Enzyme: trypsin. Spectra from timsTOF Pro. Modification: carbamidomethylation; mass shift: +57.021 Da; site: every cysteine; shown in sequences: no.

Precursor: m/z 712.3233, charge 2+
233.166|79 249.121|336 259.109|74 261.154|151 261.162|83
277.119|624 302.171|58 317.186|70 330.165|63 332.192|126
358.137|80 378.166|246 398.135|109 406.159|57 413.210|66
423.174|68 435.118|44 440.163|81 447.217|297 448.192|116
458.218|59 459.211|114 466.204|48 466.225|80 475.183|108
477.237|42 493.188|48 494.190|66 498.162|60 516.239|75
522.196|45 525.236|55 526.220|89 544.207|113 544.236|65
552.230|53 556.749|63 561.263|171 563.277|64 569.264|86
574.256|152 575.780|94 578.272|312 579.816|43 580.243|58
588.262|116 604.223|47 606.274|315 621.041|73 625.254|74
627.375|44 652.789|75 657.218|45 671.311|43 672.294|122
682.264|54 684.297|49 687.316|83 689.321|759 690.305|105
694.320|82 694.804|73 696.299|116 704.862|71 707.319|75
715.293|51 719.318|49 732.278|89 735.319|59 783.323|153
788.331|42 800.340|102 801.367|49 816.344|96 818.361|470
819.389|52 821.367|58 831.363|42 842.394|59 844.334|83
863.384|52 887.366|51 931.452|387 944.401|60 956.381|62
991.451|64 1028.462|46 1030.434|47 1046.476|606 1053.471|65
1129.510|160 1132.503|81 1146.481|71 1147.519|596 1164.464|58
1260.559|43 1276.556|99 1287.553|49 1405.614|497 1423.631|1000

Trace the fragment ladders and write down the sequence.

Since the precursor at m/z 712.3233 has charge 2+, its neutral mass is 1422.632 Da.

With water plus a proton (19.018) as the starting point, the y ladder from the C-terminus reads:
y2 261.154: +242.136 = a mass that would fit E + L/I, or K + N
y3 332.192: +71.038 = A
y4 447.217: +115.025 = D
y5 561.263: +114.046 = N
y6 689.321: +128.058 = Q
y7 818.361: +129.040 = E
y8 931.452: +113.091 = L/I
y9 1046.476: +115.024 = D
y10 1147.519: +101.043 = T
y11 1276.556: +129.037 = E
Spacing between the final y ion and MH+: 147.08 = F

b-ion series, N-terminus onward, starting at 1.007 (a proton):
b2 277.119: +276.112 = a mass that would fit E + F
b3 378.166: +101.047 = T
b4 493.188: +115.022 = D
b5 606.274: +113.086 = L/I
b6 735.319: +129.045 = E
b7 863.384: +128.065 = Q

That gives FETDLEQNDA{242.136}; these steps do not settle the rest. Mass does not tell L from I, so L stands for either.

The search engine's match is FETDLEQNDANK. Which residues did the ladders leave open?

242.136: NK, 242.138 by calculation
Its calculated mass is 1422.626 Da, and the precursor gives 1422.632.

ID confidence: confident, 99%
Marked peaks:
ion	m/z
precursor	1423.63
y_6	689.32
b_2	277.12
y_9	1046.48
y_10	1147.52
y_7	818.36
y_8	931.45
a_2	249.12
b_5	606.27
y_4	447.22
b_3	378.17
y_5	561.26
y_10-H2O	1129.51
y_10²⁺	574.26
y_2	261.15
y_3	332.19
y_6-NH3	672.29
b_5-H2O	588.26
b_4-H2O	475.18
y_7-H2O	800.34
y_11	1276.56
int QND	358.14
y_8²⁺	466.23
a_6	707.32
b_2-H2O	259.11
y_5-NH3	544.24
int TDL	330.17
b_6	735.32
b_7	863.38
b_4	493.19
y_9-H2O	1028.46
y_6-H2O	671.31